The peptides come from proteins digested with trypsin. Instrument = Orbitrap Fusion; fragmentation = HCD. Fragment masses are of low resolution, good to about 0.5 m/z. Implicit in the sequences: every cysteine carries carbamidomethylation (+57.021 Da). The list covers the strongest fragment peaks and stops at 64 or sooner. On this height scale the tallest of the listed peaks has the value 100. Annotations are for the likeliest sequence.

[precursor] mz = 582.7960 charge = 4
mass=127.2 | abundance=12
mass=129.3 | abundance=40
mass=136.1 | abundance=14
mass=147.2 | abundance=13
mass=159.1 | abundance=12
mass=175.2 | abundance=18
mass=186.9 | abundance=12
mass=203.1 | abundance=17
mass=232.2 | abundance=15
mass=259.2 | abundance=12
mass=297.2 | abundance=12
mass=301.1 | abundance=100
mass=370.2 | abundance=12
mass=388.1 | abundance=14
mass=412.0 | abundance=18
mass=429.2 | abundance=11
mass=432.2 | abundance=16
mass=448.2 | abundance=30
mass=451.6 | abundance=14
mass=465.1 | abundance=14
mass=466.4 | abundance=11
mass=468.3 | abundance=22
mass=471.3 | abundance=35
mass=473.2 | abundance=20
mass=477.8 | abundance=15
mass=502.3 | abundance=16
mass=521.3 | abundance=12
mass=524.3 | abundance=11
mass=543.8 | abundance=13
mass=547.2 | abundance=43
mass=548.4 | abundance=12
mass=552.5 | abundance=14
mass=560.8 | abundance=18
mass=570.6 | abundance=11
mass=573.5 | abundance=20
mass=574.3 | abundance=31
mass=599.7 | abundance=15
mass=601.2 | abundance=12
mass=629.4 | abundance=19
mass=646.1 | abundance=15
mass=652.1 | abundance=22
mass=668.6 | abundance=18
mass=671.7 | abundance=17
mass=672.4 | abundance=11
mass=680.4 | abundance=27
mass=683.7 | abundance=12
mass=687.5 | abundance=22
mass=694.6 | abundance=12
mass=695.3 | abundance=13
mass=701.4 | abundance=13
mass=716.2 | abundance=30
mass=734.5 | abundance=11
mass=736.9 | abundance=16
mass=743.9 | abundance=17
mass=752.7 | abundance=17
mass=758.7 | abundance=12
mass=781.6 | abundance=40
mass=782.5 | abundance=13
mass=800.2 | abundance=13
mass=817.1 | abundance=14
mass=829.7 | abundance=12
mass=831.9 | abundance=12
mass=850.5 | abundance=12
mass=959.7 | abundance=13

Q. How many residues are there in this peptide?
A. Residues: 23.

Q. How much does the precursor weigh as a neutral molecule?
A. The calculation (m/z − 1.00728) × 4 returns 2327.155 Da.

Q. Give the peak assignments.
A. y1 (175.2), y4-H2O (370.2), y4 (388.1), y6 (629.4), y12²⁺ (652.1), y13²⁺ (680.4), y14²⁺ (716.2), y15²⁺ (781.6), b17²⁺ (850.5)

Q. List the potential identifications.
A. GKPAQDAVMAGSQEEAELKAAAR 99%

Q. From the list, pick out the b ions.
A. b17.

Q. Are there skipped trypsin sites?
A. Cleavage was missed after K19, for a total of 1.